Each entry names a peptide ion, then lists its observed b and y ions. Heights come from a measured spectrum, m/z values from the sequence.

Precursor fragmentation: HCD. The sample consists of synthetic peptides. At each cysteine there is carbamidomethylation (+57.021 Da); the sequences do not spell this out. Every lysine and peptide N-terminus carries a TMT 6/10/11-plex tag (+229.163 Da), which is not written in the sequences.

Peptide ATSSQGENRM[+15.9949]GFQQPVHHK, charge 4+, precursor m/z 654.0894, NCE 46
257.1710 28 y2^2+
301.2073 28 b1
325.7004 10 y3^2+
376.2757 100 y1
402.2550 21 b2
423.7610 2 y5^2+
489.2870 24 b3
513.3347 87 y2
576.3190 20 b4
580.7965 8 b9^2+
637.3266 2 y14^3+
650.3936 16 y3
682.8250 2 b11^2+
704.3776 15 b5
749.4620 2 y4
756.3591 3 b12^2+
761.3991 14 b6
820.3884 2 b13^2+
846.5147 5 y5
862.4542 8 y12^2+
890.4417 17 b7
1004.4846 11 b8
1119.5372 2 b18^2+
1307.6211 2 b10

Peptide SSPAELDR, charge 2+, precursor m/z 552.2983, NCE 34
175.1190 100 y1
290.1459 3 y2
317.2022 15 b1
403.2299 27 y3
404.2343 24 b2
532.2725 1 y4
572.3242 18 b4
603.3097 1 y5
700.3624 15 y6
701.3668 51 b5
787.3945 9 y7
814.4508 10 b6
929.4777 43 b7

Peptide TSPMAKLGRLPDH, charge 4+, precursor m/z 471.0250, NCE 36
156.0768 62 y1
271.1037 4 y2
331.2179 7 b1
368.1565 9 y3
418.2499 54 b2
467.6198 15 b9^3+
481.2405 3 y4
488.6167 4 y11^3+
505.3145 5 b10^3+
517.6273 2 y12^3+
537.8228 19 b6^2+
576.0077 100 b12^3+
582.8561 8 y8^2+
594.3647 2 b7^2+
618.3747 16 y9^2+
622.8755 3 b8^2+
646.3431 10 b4
683.8950 5 y10^2+
694.3631 6 y6
717.3802 1 b5
732.4213 4 y11^2+
775.9374 2 y12^2+
807.4471 4 y7

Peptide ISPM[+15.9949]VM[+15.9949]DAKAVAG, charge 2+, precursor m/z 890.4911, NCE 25
343.2543 55 b1
430.2863 59 b2
675.8516 12 y11^2+
719.3676 10 y12^2+
732.4037 19 b9^2+
745.4769 64 y6
767.9223 28 b10^2+
773.4429 5 b5
817.4565 100 b11^2+
852.9751 61 b12^2+
860.5039 7 y7
1007.5393 7 y8
1035.5052 23 b7
1106.6077 3 y9
1350.6959 18 y11
1437.7279 17 y12

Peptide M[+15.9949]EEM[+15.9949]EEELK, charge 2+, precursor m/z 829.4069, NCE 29
376.2757 100 y1
377.2056 45 b1
489.3598 100 y2
506.2482 41 b2
618.4024 46 y3
635.2908 42 b3
747.4450 42 y4
876.4876 28 y5
911.3688 22 b5
1023.5229 27 y6
1040.4114 10 b6
1152.5656 31 y7
1169.4540 41 b7
1281.6082 33 y8
1282.5381 48 b8

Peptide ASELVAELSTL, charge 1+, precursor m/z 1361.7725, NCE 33
301.2073 13 b1
388.2393 9 b2
517.2819 52 b3
630.3660 86 b4
729.4344 94 b5
800.4716 61 b6
929.5141 100 b7
1042.5981 44 b8
1129.6302 20 b9
1230.6779 3 b10

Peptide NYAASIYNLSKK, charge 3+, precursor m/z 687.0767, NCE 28
344.2131 90 b1
367.2704 21 y2^2+
376.2757 100 y1
410.7865 64 y3^2+
467.3285 70 y4^2+
507.2765 60 b2
524.3500 60 y5^2+
578.3136 48 b3
605.8817 98 y6^2+
649.3507 50 b4
662.4236 25 y7^2+
705.9397 63 y8^2+
733.5336 28 y2
736.3827 58 b5
741.4583 98 y9^2+
776.9768 84 y10^2+
820.5657 76 y3
842.4772 47 b11^2+
858.5084 72 y11^2+
1012.5301 19 b7
1047.6926 20 y5
1126.5730 16 b8

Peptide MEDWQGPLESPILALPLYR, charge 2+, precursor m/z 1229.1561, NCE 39
175.1190 13 y1
338.1823 4 y2
361.2107 18 b1
451.2664 1 y3
490.2533 18 b2
548.3191 30 y4
605.2802 100 b3
661.4032 9 y5
732.4403 8 y6
791.3596 19 b4
845.5244 6 y7
919.4181 33 b5
958.6084 1 y8
976.4396 16 b6
1055.6611 14 y9
1073.4923 1 b7
1142.6932 19 y10
1186.5764 5 b8
1271.7358 6 y11
1315.6190 8 b9
1402.6510 6 b10
1481.8727 11 y13
1538.8940 18 y14
1666.9526 3 y15
1725.8719 1 b13
1796.9091 1 b14
1853.0320 6 y16

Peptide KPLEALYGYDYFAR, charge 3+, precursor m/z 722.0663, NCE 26
175.1190 15 y1
246.1561 2 y2
294.2177 34 b1^2+
393.2245 3 y3
399.2861 12 b3^2+
463.8074 46 b4^2+
499.3260 43 b5^2+
527.7350 4 y8^2+
555.8680 91 b6^2+
556.2878 56 y4
587.4281 19 b1
637.3997 55 b7^2+
665.9104 20 b8^2+
747.4421 9 b9^2+
789.3854 9 y13^2+
804.9555 100 b10^2+
834.3781 8 y6
886.4872 14 b11^2+
891.3995 37 y7
926.6075 2 b4
960.0214 10 b12^2+
997.6447 5 b5
1054.4629 30 y8
1110.7288 6 b6
1167.5470 10 y9
1238.5841 10 y10
1367.6266 3 y11